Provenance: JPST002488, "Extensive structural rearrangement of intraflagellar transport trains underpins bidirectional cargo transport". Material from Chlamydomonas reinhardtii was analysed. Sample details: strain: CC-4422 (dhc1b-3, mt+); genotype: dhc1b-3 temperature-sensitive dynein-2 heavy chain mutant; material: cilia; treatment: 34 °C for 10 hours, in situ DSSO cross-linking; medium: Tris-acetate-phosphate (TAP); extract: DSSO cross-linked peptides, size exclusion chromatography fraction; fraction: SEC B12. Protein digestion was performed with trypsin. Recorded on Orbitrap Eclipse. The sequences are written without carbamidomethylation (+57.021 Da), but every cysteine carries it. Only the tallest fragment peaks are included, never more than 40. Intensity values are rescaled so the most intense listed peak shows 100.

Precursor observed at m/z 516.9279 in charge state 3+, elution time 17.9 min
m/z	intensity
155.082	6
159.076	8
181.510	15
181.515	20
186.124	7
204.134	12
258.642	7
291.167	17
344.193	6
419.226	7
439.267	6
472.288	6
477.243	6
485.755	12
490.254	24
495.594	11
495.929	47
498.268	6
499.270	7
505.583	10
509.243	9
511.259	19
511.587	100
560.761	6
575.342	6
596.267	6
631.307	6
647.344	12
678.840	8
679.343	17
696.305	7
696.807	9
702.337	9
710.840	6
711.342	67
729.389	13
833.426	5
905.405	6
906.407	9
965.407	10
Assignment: KGGTKLEGM(ox)DPGASGK
Chance of being right: 99%
Next best: -
Modified residues: oxidation on M9; Molecular formula: C63H109N19O24S; Monoisotopic mass: 1547.7614 Da; Order not shown by the fragments: G3-T4, L6-M9, G12-A13, G15-K16
Annotated peaks: y3+ (291.167) | y2+ (204.134) | prec-CH4SO+++ (495.594) | y15-CH4SO++ (678.840) | y6++ (258.642) | b2+ (186.124) | y5+ (419.226) | y15++ (710.840) | y7+ (631.307) | b5+ (472.288) | y6-H2O+ (498.268) | b4+ (344.193)